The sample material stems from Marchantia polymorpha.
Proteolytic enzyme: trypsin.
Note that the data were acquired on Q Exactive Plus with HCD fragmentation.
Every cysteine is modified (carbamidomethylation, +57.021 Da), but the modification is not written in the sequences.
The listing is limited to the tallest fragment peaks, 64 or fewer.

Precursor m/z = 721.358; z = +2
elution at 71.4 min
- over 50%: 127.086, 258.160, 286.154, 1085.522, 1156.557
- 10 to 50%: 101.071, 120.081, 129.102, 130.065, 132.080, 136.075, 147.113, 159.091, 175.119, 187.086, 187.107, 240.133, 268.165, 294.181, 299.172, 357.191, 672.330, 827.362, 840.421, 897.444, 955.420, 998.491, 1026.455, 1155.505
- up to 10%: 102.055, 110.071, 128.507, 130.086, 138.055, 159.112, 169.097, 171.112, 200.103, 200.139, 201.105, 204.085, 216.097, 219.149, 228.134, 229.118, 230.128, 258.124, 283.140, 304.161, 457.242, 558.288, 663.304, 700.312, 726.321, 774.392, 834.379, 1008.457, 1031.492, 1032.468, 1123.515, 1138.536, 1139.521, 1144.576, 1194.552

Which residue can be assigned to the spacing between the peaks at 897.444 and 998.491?
They sit 101.047 apart, and that matches threonine (T) (residue mass 101.048).

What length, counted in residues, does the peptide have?
Residue count: 13.

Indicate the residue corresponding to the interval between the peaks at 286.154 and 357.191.
The peaks are 71.037 apart, matching alanine (A) with residue mass 71.037.

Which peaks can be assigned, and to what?
120.081 Imm-F, 129.102 y1-H2O, 130.086 y1-NH3, 136.075 Imm-Y, 147.113 y1, 159.091 Imm-W, 169.097 int(PA), 216.097 int(NT), 230.128 int(WA-CO), 258.124 int(WA), 258.160 a2, 283.140 int(PAN), 286.154 b2, 294.181 y2, 357.191 b3, 457.242 y3, 558.288 y4, 663.304 y12-NH3²⁺, 672.330 y5, 840.421 y7, 897.444 y8, 998.491 y9, 1085.522 y10, 1156.557 y11

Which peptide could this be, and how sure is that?
VWASTGPANTYFK
Chance of being right: 0.99

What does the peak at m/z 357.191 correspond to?
m/z 357.191: b3, the first 3 residues (VWA), charge 1+.

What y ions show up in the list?
y1, y2, y3, y4, y5, y7, y8, y9, y10 and y11.